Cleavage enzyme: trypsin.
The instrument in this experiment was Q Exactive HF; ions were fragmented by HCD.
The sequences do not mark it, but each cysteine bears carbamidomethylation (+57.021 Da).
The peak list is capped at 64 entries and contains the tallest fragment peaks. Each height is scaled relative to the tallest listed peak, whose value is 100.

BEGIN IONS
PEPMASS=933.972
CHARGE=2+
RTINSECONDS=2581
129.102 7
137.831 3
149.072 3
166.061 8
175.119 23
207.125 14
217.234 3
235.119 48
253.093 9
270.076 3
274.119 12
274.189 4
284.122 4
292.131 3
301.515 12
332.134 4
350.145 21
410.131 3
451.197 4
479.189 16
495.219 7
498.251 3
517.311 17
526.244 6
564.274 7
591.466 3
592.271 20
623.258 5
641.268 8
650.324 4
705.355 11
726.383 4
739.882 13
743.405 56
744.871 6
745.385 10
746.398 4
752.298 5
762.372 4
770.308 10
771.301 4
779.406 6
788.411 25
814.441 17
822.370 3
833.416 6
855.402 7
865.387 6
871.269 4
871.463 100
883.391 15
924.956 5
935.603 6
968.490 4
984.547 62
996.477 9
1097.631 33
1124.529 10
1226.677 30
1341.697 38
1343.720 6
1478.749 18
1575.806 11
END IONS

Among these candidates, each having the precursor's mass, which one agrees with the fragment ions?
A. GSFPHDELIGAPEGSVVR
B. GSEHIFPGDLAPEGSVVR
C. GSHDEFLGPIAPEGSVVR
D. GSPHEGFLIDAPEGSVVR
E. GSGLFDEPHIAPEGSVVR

A, i.e. GSFPHDELIGAPEGSVVR.

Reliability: 0.99
Fragment ions:
175.119	y(1)
207.125	int(PH-CO)
235.119	int(PH)
253.093	int(HD)
274.119	b(3)-H2O
274.189	y(2)
284.122	int(PEG)
292.131	b(3)
350.145	int(PHD)
479.189	int(PHDE)
495.219	int(HDEL)
517.311	y(5)
526.244	b(5)
592.271	int(PHDEL)
623.258	b(6)-H2O
641.268	b(6)
705.355	int(PHDELI)
726.383	y(7)-NH3
739.882	y(14)^2
743.405	y(7)
752.298	b(7)-H2O
770.308	b(7)
779.406	y(15)-H2O^2
788.411	y(15)^2
814.441	y(8)
855.402	a(8)
865.387	b(8)-H2O
871.463	y(9)
883.391	b(8)
924.956	precursor-H2O^2
984.547	y(10)
996.477	b(9)
1097.631	y(11)
1124.529	b(11)
1226.677	y(12)
1341.697	y(13)
1478.749	y(14)
1575.806	y(15)